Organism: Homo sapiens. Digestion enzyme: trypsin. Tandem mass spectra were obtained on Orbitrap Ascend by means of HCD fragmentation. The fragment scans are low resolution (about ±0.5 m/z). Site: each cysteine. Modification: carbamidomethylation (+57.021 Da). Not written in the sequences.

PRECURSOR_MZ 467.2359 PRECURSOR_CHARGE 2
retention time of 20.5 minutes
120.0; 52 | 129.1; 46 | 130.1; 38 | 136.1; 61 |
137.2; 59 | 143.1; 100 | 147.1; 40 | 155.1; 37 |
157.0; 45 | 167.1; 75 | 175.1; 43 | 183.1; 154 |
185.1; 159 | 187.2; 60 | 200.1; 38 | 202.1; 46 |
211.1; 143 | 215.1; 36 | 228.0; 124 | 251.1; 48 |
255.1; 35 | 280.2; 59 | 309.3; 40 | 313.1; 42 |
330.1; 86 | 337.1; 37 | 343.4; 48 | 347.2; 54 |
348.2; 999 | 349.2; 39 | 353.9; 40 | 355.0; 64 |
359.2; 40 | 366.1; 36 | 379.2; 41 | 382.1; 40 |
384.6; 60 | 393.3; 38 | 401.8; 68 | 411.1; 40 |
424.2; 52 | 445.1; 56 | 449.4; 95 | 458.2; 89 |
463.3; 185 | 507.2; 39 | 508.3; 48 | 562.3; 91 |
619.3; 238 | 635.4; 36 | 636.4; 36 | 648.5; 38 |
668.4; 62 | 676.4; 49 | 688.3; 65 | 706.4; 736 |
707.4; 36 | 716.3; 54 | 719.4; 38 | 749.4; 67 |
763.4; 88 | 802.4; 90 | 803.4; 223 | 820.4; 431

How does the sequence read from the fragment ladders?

Since the precursor at m/z 467.2359 has charge 2+, its neutral mass is 932.457 Da.

y fragments, read from the C-terminus, starting with one water and one proton (19.018):
y 185.1: +166.1 = unidentified residues
y 348.2: +163.1 = Y
y 463.3: +115.1 = D
y 562.3: +99.0 = V
y 619.3: +57.0 = G
y 706.4: +87.1 = S
y 820.4: +114.0 = N
Beyond the last y ion, up to the whole peptide (MH+): 113.1 = L/I

b series, read from the N-terminus, beginning at a proton (1.007):
b2 228.0: +227.0 = a gap consistent with A + R, or K/Q + V, or L/I + N
b 749.4: +521.4 = unidentified residues
From: last b ion; to: whole peptide (MH+ - H2O); difference: 166.1 = unidentified residues

These singly charged ions give only part of the sequence: LNSGVDY[166.1]. Read L as L or I.

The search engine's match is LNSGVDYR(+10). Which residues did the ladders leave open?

- R(+10): calculated 166.109, observed 166.1
The peptide's calculated mass is 932.459 Da.

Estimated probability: 99%
Peak labels: 185.1 y1 | 348.2 y2 | 463.3 y3 | 562.3 y4 | 619.3 y5 | 706.4 y6 | 820.4 y7 | 228.0 b2 | 749.4 b7 | 167.1 y1-H2O | 330.1 y2-H2O | 688.3 y6-H2O | 802.4 y7-H2O | 803.4 y7-NH3 | 211.1 b2-NH3 | 200.1 a2 | 458.2 p-H2O(2+) | 136.1 immonium Y | 707.4 y6 isotope